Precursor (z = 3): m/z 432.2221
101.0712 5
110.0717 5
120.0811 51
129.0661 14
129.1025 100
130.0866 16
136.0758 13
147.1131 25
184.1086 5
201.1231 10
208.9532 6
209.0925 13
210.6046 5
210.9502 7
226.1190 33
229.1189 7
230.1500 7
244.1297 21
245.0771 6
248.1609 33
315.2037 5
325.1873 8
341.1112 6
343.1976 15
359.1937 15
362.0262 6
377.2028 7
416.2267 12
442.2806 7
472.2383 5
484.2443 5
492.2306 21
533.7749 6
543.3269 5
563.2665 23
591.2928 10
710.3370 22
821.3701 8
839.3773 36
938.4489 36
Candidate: IDKVEFADETK, probability 99%
PTMs: none | Elemental formula: C57H91N13O21 | Monoisotopic mass: 1293.6452 Da | Precursor error: -0.6 ppm | Intensity explained: 75% | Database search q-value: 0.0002 | Protein's organism: Clostridioides difficile | Precursor neutral mass: 1293.644 Da | Stretches of unproven order: none
Assignments:
147.11,y1
248.16,y2
377.20,y3
492.23,y4
563.27,y5
710.34,y6
839.38,y7
938.45,y8
533.77,y9^2
591.29,y10^2
229.12,b2
129.10,y1-H2O
130.09,y1-NH3
230.15,y2-H2O
359.19,y3-H2O
821.37,y7-H2O
201.12,a2
244.13,int. DK
245.08,int. DE
343.20,int. DKV
472.24,int. DKVE
120.08,immonium F

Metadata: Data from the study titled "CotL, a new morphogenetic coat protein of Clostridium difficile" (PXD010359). Material from Clostridioides difficile 630 was analysed. The sample: strain: 630; material: spores; extract: total spore proteins, urea 8 M. The sample was digested using trypsin. The mass spectrometer used was Q Exactive HF, with HCD as the fragmentation method.